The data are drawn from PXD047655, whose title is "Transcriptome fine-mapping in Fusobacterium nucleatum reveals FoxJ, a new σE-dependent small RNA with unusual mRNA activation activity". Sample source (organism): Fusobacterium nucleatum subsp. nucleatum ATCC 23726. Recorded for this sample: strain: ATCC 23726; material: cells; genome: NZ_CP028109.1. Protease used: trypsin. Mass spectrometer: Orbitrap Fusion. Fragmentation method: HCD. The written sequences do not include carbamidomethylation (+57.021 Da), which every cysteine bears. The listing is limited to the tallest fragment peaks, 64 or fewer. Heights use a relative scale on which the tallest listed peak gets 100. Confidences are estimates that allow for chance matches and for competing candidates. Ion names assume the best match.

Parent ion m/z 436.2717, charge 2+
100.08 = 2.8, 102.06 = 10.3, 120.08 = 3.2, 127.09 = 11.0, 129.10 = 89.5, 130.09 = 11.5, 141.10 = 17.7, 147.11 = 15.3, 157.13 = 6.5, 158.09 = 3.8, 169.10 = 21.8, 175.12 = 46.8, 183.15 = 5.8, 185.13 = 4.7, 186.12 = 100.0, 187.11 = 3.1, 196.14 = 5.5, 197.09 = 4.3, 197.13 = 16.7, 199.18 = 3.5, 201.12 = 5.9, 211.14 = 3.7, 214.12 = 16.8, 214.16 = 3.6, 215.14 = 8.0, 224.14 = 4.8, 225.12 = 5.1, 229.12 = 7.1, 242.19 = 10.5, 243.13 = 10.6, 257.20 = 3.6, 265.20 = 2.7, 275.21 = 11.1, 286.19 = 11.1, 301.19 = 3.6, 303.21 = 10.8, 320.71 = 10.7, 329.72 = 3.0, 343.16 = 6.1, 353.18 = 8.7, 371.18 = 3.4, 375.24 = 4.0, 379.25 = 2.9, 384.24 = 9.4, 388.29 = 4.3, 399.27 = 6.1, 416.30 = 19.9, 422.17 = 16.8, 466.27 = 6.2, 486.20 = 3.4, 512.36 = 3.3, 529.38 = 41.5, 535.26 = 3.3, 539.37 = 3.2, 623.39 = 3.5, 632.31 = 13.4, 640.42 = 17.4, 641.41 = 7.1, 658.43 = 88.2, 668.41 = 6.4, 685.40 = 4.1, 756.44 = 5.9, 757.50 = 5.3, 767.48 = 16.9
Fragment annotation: 175.12 y1, 303.21 y2, 416.30 y3, 529.38 y4, 265.20 y4++, 658.43 y5, 329.72 y5++, 757.50 y6, 379.25 y6++, 214.12 b2, 343.16 b3, 158.09 y1-NH3, 286.19 y2-NH3, 399.27 y3-NH3, 512.36 y4-NH3, 640.42 y5-H2O, 320.71 y5-H2O++, 197.09 b2-NH3, 186.12 a2, 201.12 int. VE-CO, 215.14 int. EL-CO, 225.12 int. EL-H2O, 229.12 int. VE, 242.19 int. LK, 243.13 int. EL, 102.06 Imm-E
Rank 1: NVELLKR - near certain
PTMs: none | Cleavages seen: 6 of 6 | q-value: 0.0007 | Protein's organism: Fusobacterium nucleatum